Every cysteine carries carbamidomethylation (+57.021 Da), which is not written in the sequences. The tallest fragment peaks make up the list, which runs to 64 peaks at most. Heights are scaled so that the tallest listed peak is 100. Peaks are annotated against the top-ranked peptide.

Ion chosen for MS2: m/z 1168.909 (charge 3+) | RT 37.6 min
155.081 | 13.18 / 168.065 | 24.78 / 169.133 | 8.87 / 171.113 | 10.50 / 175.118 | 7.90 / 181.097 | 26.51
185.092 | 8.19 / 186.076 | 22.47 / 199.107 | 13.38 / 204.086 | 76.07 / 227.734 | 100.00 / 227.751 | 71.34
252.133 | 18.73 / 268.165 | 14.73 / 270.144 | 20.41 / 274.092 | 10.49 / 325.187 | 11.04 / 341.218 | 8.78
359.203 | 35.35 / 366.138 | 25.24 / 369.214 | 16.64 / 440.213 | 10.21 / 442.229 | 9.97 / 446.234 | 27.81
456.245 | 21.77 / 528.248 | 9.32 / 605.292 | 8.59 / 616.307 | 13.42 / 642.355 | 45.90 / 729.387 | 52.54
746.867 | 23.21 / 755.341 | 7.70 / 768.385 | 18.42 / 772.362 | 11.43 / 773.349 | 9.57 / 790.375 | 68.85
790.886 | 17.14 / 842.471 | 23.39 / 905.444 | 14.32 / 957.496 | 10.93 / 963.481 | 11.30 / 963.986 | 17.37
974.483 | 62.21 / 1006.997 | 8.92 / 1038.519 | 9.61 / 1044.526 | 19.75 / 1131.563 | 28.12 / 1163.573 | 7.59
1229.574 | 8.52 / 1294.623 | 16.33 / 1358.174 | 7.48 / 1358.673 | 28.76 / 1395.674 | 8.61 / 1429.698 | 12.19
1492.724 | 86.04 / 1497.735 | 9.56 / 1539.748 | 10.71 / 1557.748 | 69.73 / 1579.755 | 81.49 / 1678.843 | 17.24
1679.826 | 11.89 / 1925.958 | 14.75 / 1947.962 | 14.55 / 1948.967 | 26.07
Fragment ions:
- 1492.724: y14
- 1579.755: y15
- 1557.748: b15
- 790.375: b8
- 974.483: y19(2+)
- 729.387: y7
- 642.355: y6
- 359.203: y3
- 1131.563: y11
- 446.234: y4
- 181.097: internal PT-H2O
- 1948.967: y19 13C
- 842.471: y8
- 746.867: y14(2+)
- 456.245: internal PTAVS
- 270.144: internal PTA
- 1044.526: y10
- 252.133: internal PTA-H2O
- 369.214: internal PTAV
- 1294.623: y12
- 1925.958: b19
- 268.165: internal PGL
- 1947.962: y19
- 616.307: internal PGLYNA
- 199.107: internal PT
- 155.081: internal PG
- 1429.698: b14
- 772.362: b8-H2O
- 325.187: internal PVQ
- 957.496: y9
- 1539.748: b15-H2O
- 171.113: internal GL
- 440.213: internal PVQD
- 442.229: b5
- 1038.519: y20(2+)
- 773.349: b8-NH3
- 1395.674: y13
- 605.292: b6
- 1229.574: b12
- 185.092: internal SP
- 175.118: y1
- 1358.174: y26(2+)
Match: SSPGLYNAPVQDSLQPTAVSPTYSSDISPVSPSR
P(correct): 99%
PTMs: none
Chemical formula: C152H238N40O55
Calculated mass: 3503.7056 Da
Bonds covered: 19 of 33
Neutral mass: 3503.705 Da

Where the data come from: Protein cleavage by trypsin. Ions fragmented via HCD.